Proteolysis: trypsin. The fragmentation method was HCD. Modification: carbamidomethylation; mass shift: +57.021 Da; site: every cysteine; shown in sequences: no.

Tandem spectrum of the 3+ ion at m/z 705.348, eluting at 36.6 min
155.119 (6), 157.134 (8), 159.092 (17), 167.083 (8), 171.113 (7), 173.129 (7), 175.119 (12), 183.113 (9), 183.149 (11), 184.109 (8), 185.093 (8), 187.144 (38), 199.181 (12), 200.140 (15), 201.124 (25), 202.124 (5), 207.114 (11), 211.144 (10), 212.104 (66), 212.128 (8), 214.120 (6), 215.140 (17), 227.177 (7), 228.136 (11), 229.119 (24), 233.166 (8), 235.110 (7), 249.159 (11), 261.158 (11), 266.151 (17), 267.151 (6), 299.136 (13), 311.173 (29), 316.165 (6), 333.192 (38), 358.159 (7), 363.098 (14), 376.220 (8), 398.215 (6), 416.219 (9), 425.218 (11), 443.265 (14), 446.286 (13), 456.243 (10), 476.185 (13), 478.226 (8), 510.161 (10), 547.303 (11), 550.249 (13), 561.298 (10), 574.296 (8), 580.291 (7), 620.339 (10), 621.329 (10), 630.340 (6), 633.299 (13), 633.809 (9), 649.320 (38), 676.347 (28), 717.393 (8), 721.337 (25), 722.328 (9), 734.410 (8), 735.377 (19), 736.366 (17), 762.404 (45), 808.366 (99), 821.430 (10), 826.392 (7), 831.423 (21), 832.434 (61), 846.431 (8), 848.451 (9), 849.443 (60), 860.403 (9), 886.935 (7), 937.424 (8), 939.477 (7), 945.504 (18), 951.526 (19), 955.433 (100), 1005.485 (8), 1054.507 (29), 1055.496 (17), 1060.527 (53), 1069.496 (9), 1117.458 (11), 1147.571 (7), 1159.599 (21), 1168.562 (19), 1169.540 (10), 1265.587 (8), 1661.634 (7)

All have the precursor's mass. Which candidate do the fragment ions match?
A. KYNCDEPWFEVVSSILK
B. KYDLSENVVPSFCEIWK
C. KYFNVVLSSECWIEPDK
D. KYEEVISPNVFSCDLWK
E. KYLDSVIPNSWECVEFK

D, i.e. KYEEVISPNVFSCDLWK.

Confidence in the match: very strong, 99%
Ions assigned: {"y2 +WK": 333.192, "y4 +DL": 561.298, "y5 +C": 721.337, "y6 +S": 808.366, "y7 +F": 955.433, "y7^2+": 478.226, "y8 +V": 1054.507, "y9 +N": 1168.562, "y10 +P": 1265.587, "y10^2+": 633.299, "b4": 550.249, "b5 +V": 649.320, "b6 +I": 762.404, "b7 +S": 849.443, "b7^2+": 425.218, "b9 +PN": 1060.527, "b10 +V": 1159.599, "y2-NH3": 316.165, "y7-H2O": 937.424, "b7-H2O": 831.423, "b7-H2O^2+": 416.219, "a6": 734.410, "SP-H2O internal": 167.083, "IS-CO internal": 173.129, "IS-H2O internal": 183.113, "PN-CO internal": 184.109, "SP internal": 185.093, "IS internal": 201.124, "FS-CO internal": 207.114, "PN internal": 212.104, "NV internal": 214.120, "EV internal": 229.119, "FS internal": 235.110, "SPN internal": 299.136, "PNV internal": 311.173, "EEV internal": 358.159, "SCD internal": 363.098, "SCDL internal": 476.185, "FSCD internal": 510.161, "W immonium": 159.092}
Likely interfering peptide: TNSGHIDYNDFLDIMTQK (3+), giving y3 376.220, y5 620.339, y7 848.451, b10 1117.458